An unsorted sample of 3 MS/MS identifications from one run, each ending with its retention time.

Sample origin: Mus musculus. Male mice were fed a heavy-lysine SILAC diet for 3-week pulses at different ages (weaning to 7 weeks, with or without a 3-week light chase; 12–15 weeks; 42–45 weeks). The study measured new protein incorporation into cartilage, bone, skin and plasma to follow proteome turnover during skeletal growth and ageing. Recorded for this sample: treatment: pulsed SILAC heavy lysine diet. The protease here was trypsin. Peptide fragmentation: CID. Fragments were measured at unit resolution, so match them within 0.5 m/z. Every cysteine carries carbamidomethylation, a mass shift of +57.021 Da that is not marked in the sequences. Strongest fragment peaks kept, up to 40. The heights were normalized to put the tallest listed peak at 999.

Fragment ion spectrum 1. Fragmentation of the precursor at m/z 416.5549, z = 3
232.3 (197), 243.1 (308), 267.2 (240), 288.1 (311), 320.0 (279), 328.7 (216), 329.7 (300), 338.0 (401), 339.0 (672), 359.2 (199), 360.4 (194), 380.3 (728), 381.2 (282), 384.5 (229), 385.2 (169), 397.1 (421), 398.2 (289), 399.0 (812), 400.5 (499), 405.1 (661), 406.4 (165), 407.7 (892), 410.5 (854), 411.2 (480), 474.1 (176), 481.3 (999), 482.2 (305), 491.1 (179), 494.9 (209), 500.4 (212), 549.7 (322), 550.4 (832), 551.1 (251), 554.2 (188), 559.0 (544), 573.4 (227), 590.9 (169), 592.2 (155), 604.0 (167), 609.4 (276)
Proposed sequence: MQHLEQTLNK[Label:13C(6)]
Confidence: 99%
Peak annotations:
232.3 197 n/a
243.1 308 n/a
267.2 240 y2
288.1 311 n/a
320.0 279 n/a
328.7 216 n/a
329.7 300 n/a
338.0 401 n/a
339.0 672 n/a
359.2 199 n/a
360.4 194 n/a
380.3 728 y3
381.2 282 n/a
384.5 229 b6²⁺
385.2 169 n/a
397.1 421 b3
398.2 289 n/a
399.0 812 n/a
400.5 499 n/a
405.1 661 n/a
406.4 165 n/a
407.7 892 n/a
410.5 854 n/a
411.2 480 n/a
474.1 176 n/a
481.3 999 y4
482.2 305 y4 iso1
491.1 179 n/a
494.9 209 y8²⁺
500.4 212 n/a
549.7 322 n/a
550.4 832 n/a
551.1 251 n/a
554.2 188 n/a
559.0 544 y9²⁺
573.4 227 n/a
590.9 169 n/a
592.2 155 n/a
604.0 167 n/a
609.4 276 y5
RT (min): 26.6

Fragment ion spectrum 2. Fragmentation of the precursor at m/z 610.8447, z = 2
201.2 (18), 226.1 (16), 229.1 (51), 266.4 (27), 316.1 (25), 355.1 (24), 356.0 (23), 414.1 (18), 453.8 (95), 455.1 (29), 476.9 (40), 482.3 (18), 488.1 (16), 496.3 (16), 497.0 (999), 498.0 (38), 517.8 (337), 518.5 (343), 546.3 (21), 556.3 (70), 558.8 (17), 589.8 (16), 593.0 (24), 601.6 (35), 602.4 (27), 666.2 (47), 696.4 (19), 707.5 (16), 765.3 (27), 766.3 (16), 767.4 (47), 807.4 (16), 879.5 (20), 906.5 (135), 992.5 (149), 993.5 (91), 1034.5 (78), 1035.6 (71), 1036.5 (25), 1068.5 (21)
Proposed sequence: VEPQATISEIK[Label:13C(6)]
Confidence: 99%
Peak annotations:
201.2 18 n/a
226.1 16 n/a
229.1 51 b2
266.4 27 y2
316.1 25 n/a
355.1 24 n/a
356.0 23 n/a
414.1 18 n/a
453.8 95 b4
455.1 29 n/a
476.9 40 n/a
482.3 18 y4
488.1 16 n/a
496.3 16 n/a
497.0 999 y9²⁺
498.0 38 n/a
517.8 337 n/a
518.5 343 n/a
546.3 21 n/a
556.3 70 n/a
558.8 17 n/a
589.8 16 n/a
593.0 24 n/a
601.6 35 n/a
602.4 27 n/a
666.2 47 n/a
696.4 19 n/a
707.5 16 n/a
765.3 27 n/a
766.3 16 n/a
767.4 47 y7
807.4 16 n/a
879.5 20 n/a
906.5 135 n/a
992.5 149 y9
993.5 91 y9 iso1
1034.5 78 n/a
1035.6 71 n/a
1036.5 25 n/a
1068.5 21 b10
RT (min): 38.6

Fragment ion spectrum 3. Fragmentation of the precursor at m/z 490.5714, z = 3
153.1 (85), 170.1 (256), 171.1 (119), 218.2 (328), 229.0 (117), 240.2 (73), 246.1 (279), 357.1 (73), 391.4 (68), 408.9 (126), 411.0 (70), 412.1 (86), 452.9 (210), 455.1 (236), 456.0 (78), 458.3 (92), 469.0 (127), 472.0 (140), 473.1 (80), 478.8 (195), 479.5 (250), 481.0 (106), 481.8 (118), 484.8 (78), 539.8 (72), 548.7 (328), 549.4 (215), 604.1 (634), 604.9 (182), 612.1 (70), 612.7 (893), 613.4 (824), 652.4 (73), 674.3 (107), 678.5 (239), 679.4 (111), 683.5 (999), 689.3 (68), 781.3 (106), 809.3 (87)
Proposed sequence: NMQDTVEDYK[Label:13C(6)]SK[Label:13C(6)]
Confidence: 99%
Peak annotations:
153.1 85 y1
170.1 256 n/a
171.1 119 n/a
218.2 328 a2
229.0 117 b2-NH3
240.2 73 y2
246.1 279 b2
357.1 73 b3-NH3
391.4 68 y6²⁺
408.9 126 n/a
411.0 70 n/a
412.1 86 n/a
452.9 210 y11³⁺
455.1 236 n/a
456.0 78 n/a
458.3 92 b8-H2O²⁺
469.0 127 n/a
472.0 140 n/a
473.1 80 n/a
478.8 195 n/a
479.5 250 n/a
481.0 106 n/a
481.8 118 n/a
484.8 78 parent-H2O³⁺
539.8 72 n/a
548.7 328 b9²⁺ or y9²⁺
549.4 215 n/a
604.1 634 n/a
604.9 182 n/a
612.1 70 n/a
612.7 893 y10²⁺
613.4 824 n/a
652.4 73 y5
674.3 107 n/a
678.5 239 y11²⁺
679.4 111 n/a
683.5 999 n/a
689.3 68 b6
781.3 106 y6
809.3 87 n/a
RT (min): 29.7